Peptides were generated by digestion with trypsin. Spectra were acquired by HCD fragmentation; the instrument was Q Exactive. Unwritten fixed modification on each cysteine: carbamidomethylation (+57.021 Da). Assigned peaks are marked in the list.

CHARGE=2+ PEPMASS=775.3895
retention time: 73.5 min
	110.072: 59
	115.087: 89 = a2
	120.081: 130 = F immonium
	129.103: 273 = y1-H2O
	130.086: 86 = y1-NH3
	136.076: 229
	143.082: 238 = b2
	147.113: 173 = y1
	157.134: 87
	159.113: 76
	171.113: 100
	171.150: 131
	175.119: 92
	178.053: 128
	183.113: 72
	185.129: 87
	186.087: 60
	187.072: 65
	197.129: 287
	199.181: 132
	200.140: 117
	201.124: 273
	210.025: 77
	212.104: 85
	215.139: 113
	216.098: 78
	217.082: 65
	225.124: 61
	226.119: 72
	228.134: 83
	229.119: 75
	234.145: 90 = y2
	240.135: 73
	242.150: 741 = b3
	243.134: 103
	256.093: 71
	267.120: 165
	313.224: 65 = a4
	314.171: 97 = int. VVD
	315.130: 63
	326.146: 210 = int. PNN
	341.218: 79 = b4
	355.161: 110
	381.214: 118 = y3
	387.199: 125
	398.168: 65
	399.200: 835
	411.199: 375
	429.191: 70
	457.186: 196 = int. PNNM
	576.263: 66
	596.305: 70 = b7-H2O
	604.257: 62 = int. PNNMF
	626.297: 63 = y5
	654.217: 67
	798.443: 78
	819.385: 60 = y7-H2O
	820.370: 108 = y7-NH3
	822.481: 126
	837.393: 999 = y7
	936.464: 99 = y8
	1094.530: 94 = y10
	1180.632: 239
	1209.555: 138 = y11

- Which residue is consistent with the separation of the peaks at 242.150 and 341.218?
  Delta = 99.068; match: valine (V) (residue mass 99.068).

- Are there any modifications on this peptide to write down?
  None to report.

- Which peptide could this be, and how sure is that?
  AAVVDGTVPNNMFSK (almost certain)

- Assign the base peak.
  m/z 837.393 = y7; the last 7 residues (PNNMFSK), charge 1+.

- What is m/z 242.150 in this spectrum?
  That's b3 at m/z 242.150, in other words the first 3 residues (AAV), charge 1+.

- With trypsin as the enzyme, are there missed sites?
  No, none.

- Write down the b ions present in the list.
  b2, b3 and b4.